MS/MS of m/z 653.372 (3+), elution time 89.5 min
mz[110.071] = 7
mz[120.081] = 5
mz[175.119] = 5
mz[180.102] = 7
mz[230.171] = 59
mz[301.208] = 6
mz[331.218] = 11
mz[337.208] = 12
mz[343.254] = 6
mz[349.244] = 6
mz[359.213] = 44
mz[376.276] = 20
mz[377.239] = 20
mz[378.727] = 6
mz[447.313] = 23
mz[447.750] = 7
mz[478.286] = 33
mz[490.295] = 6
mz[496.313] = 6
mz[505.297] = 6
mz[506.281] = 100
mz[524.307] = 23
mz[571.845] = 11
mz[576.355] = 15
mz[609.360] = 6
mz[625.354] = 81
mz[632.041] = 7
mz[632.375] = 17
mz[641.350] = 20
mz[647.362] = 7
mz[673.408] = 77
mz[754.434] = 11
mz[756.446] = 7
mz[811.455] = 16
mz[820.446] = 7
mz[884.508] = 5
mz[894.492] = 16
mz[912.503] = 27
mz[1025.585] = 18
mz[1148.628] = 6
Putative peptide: (+229.16)-TFYLGTLLM(+15.99)PEAK(+229.16)
Probability: 99%
Modifications: a TMT 6/10/11-plex tag on the N-terminus, oxidation on M9 and a TMT 6/10/11-plex tag on K13
Elemental formula: C86[13C]8H150N16[15N]2O24S
Calculated mass: 1957.1000 Da
Protein match: 15-cis-phytoene synthase (crtB, P37269)
Position in protein: 33-45
Order taken from the database: none
Matched peaks: {"120.081": "imm(F)", "230.171": "intact tag", "331.218": "b(1)", "337.208": "y(4)++", "376.276": "y(1)", "447.313": "y(2)", "478.286": "b(2)", "576.355": "y(3)", "632.041": "prec-CH4SO+++", "641.350": "b(3)", "673.408": "y(4)", "754.434": "b(4)", "756.446": "y(5)-CH4SO", "811.455": "b(5)", "820.446": "y(5)", "884.508": "a(6)", "894.492": "b(6)-H2O", "912.503": "b(6)", "1025.585": "b(7)"}

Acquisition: In terms of species, the sample is from Synechococcus elongatus PCC 7942 = FACHB-805. The digesting enzyme was trypsin. Precursors were fragmented using HCD; instrument: Orbitrap Fusion Lumos.